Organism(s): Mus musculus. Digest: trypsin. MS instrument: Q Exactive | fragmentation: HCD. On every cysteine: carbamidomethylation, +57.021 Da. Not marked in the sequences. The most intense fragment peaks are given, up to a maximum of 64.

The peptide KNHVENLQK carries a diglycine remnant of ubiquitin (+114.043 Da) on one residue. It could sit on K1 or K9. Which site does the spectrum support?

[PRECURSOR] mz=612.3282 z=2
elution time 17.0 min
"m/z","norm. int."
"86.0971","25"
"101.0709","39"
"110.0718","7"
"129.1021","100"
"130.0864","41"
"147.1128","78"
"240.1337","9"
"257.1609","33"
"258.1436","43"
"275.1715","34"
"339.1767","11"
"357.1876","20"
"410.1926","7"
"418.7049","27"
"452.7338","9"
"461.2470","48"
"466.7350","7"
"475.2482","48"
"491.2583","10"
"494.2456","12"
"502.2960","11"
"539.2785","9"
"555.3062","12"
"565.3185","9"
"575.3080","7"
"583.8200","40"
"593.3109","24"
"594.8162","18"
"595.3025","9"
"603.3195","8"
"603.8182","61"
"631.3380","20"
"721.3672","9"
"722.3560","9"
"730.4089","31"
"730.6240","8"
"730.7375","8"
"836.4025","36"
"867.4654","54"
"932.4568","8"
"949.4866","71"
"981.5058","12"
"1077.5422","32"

y1 at 147.1128, y7 at 867.4654 and b7 at 949.4866 can be explained by K1 but not by K9. The modification resides on K1; written in full, K[+114.0429]NHVENLQK.

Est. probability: 99%
Fragment ions:
86.0971,L/I immonium
101.0709,Q immonium
110.0718,H immonium
129.1021,y1-H2O
130.0864,y1-NH3
147.1128,y1
257.1609,y2-H2O
258.1436,y2-NH3
275.1715,y2
339.1767,b2-H2O
357.1876,b2
410.1926,b6-NH3(2+)
418.7049,b6(2+)
466.7350,b7-NH3(2+)
475.2482,b7(2+)
491.2583,y8(2+)
494.2456,b3
502.2960,y4
539.2785,b8(2+)
565.3185,a4
575.3080,b4-H2O
593.3109,b4
603.3195,precursor-H2O(2+)
603.8182,precursor-NH3(2+)
631.3380,y5
722.3560,b5
730.4089,y6
836.4025,b6
867.4654,y7
932.4568,b7-NH3
949.4866,b7
981.5058,y8
1077.5422,b8